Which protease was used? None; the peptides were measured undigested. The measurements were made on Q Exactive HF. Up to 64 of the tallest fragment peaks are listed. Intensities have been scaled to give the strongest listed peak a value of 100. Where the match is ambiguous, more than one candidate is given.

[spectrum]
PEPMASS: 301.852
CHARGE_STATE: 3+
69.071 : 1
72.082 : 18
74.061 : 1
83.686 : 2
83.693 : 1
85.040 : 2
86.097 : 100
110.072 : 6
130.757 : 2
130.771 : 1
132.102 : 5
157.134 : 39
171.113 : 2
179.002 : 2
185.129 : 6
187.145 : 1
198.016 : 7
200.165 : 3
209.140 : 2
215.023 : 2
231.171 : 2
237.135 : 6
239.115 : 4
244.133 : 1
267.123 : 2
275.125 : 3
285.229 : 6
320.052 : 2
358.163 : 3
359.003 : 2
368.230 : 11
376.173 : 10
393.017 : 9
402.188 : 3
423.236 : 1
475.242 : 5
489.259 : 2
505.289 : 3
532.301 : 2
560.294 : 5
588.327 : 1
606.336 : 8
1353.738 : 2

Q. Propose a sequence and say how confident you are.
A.
1. LAITHHVL: very strong, 99%

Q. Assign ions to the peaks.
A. 72.08 is immonium V, 74.06 is immonium T, 86.10 is immonium L/I, 110.07 is immonium H, 132.10 is y_1, 157.13 is a_2, 185.13 is b_2, 209.14 is internal-HV-CO, 231.17 is y_2, 237.14 is internal-HV, 239.12 is internal-TH, 275.13 is internal-HH, 358.16 is internal-THH-H2O, 368.23 is y_3, 376.17 is internal-THH, 423.24 is internal-AITH, 475.24 is internal-THHV, 489.26 is internal-ITHH, 505.29 is y_4, 588.33 is y_5-H2O, 606.34 is y_5

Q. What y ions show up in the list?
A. y1, y2, y3, y4 and y5.

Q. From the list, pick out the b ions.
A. b2.

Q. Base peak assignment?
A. The ion immonium L/I accounts for m/z 86.097: the immonium ion of leucine or isoleucine.

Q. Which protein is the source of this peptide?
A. UPF0696 protein C11orf68 (C11orf68, Q9H3H3), residues 159 to 166.